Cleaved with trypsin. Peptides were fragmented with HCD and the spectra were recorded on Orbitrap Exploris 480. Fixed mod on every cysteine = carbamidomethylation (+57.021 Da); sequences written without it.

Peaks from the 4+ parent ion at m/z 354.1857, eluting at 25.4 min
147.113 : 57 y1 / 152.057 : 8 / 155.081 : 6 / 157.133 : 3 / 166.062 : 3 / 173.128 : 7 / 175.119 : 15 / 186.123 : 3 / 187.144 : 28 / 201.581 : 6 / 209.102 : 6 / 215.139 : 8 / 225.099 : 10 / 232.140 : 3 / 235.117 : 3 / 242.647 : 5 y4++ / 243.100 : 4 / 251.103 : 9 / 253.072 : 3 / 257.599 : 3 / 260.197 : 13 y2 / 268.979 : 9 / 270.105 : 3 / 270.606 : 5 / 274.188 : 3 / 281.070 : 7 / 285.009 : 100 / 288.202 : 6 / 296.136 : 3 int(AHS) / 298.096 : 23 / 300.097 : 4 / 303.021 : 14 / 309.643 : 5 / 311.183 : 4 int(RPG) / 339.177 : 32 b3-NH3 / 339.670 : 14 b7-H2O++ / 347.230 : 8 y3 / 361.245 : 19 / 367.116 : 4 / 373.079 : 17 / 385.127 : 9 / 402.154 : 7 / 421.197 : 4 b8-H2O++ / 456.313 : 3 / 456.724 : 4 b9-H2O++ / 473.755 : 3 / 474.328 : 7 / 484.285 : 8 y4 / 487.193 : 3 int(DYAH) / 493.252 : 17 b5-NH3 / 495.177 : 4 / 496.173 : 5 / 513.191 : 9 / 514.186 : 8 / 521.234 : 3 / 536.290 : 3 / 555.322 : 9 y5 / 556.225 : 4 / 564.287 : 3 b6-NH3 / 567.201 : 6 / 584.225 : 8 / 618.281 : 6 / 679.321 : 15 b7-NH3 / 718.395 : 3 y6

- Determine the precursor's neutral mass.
  A neutral mass of 1412.714 Da follows from (m/z − 1.00728) × 4.

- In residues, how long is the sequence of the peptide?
  Its length is 13 residues.

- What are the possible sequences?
    QARPGADYAHSLK (0.99)

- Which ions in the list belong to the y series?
  y1, y2, y3, y4, y5 and y6.

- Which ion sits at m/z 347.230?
  What appears at m/z 347.230 is y3, namely the last 3 residues (SLK), charge 1+.

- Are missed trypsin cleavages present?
  No missed sites.